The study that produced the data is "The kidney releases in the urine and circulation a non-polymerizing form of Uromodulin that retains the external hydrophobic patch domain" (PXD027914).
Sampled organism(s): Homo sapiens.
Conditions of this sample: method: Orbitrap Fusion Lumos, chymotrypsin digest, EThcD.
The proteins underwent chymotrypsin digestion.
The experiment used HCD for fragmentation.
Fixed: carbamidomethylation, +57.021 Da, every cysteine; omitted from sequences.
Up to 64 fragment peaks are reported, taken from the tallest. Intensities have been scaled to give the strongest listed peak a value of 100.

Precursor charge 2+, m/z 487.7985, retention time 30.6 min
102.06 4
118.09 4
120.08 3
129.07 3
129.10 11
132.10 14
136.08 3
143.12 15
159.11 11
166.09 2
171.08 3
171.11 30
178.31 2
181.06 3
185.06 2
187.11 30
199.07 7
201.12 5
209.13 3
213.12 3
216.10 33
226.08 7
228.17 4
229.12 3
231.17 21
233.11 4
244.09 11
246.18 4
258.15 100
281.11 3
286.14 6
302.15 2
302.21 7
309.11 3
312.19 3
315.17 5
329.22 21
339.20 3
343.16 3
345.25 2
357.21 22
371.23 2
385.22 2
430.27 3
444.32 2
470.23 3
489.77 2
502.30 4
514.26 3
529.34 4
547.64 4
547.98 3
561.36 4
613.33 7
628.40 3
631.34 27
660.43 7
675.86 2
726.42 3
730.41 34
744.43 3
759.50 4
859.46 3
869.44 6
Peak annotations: 132.10 = y1+, 199.07 = b2-NH3+, 216.10 = b2+, 231.17 = y2+, 315.17 = b3+, 561.36 = y5+, 660.43 = y6+, 726.42 = b7-H2O+, 744.43 = b7+, 759.50 = y7+
Possible sequences:
- TNVVKTTVL: very strong
Mods: none | Molecular formula: C43H79N11O14 | Protein's organism: Homo sapiens | Precursor neutral mass: 973.582 Da